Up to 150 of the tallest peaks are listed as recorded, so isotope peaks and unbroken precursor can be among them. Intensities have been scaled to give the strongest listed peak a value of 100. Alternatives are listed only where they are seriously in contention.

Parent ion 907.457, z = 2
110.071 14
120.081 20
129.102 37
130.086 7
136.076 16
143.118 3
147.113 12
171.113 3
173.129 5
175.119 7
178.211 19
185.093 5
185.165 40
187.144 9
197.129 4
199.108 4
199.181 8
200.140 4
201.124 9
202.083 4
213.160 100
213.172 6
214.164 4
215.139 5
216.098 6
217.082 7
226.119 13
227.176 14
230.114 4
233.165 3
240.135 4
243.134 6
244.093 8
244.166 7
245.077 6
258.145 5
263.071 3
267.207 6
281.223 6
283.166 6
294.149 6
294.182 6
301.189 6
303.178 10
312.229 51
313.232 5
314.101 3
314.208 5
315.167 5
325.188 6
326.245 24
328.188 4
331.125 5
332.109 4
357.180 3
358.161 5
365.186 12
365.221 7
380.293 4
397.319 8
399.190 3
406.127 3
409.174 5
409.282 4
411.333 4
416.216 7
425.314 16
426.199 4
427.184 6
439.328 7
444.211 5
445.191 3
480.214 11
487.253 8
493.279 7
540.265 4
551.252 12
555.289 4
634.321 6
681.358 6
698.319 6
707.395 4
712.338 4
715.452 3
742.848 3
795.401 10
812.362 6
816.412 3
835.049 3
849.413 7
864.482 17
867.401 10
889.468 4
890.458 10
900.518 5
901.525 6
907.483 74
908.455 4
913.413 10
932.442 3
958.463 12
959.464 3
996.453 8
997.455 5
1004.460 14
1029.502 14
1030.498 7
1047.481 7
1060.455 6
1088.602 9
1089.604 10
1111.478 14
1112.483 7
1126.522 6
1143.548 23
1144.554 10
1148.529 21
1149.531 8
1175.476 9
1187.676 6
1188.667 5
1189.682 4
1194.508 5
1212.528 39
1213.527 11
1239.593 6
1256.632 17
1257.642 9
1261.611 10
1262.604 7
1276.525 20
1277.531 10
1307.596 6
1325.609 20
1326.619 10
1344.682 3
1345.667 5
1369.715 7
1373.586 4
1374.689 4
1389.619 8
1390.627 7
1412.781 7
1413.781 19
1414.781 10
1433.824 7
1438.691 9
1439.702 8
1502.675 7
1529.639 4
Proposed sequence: VLVLLTDM(+15.99)TNFADAM(+15.99)K, probability 0.99
PTMs: oxidation on M8 and oxidation on M15
Monoisotopic mass: 1812.9002 Da
Backbone bonds with an ion: 14 of 15
Fragment ions: 147.11: y1+; 294.15: y2+; 365.19: y3+; 480.21: y4+; 551.25: y5+; 698.32: y6+; 812.36: y7+; 913.41: y8+; 1060.46: y9+; 1175.48: y10+; 1276.53: y11+; 1389.62: y12+; 213.16: b2+; 312.23: b3+; 425.31: b4+; 129.10: y1-H2O+; 130.09: y1-NH3+; 301.19: y3-CH4SO+; 416.22: y4-CH4SO+; 487.25: y5-CH4SO+; 634.32: y6-CH4SO+; 996.45: y9-CH4SO+; 1111.48: y10-CH4SO+; 1212.53: y11-CH4SO+; 1325.61: y12-CH4SO+; 1438.69: y13-CH4SO+; 742.85: y13-H2O++; 849.41: y15-NH3++; 185.17: a2+; 397.32: a4+; 326.25: LVL internal; 439.33: LVLL internal; 120.08: imm. F; 214.16: b2+ M+1; 313.23: b3+ M+1; 997.46: y9-CH4SO+ M+1; 1112.48: y10-CH4SO+ M+1; 1213.53: y11-CH4SO+ M+1; 1277.53: y11+ M+1; 1326.62: y12-CH4SO+ M+1; 1390.63: y12+ M+1; 1439.70: y13-CH4SO+ M+1

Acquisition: Organism of origin: Borreliella burgdorferi. Experimental condition: run type: fraction series; strain: B31-5A4; extract: total proteome, high pH reversed-phase fractionation; fraction: fraction 8.